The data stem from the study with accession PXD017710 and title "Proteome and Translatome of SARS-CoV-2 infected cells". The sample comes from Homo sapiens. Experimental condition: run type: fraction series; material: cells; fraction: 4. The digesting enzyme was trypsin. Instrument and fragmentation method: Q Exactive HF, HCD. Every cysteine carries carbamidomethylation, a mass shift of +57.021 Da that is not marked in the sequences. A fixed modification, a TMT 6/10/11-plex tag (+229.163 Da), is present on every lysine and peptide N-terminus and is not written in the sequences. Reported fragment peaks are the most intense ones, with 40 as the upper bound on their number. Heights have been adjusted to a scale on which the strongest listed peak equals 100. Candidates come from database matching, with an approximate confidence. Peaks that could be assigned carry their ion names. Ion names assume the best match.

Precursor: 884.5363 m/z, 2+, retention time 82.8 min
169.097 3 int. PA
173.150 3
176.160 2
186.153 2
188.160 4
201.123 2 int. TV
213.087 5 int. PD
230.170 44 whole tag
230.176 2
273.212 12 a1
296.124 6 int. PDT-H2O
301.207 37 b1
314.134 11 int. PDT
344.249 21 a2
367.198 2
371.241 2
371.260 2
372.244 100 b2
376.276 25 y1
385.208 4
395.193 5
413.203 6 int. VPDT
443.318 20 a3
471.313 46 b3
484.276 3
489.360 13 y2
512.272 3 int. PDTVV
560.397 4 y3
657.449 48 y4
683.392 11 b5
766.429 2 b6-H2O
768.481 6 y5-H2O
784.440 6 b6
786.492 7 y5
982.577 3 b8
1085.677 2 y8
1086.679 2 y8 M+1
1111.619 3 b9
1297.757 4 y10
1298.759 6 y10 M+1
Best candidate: AAVPDTVVEPALK
How sure: confident
PTMs: only the fixed ones; Elemental formula: C75[13C]8H140N16[15N]2O23; Bond coverage: 10 of 12; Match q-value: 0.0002; Taxon: Homo sapiens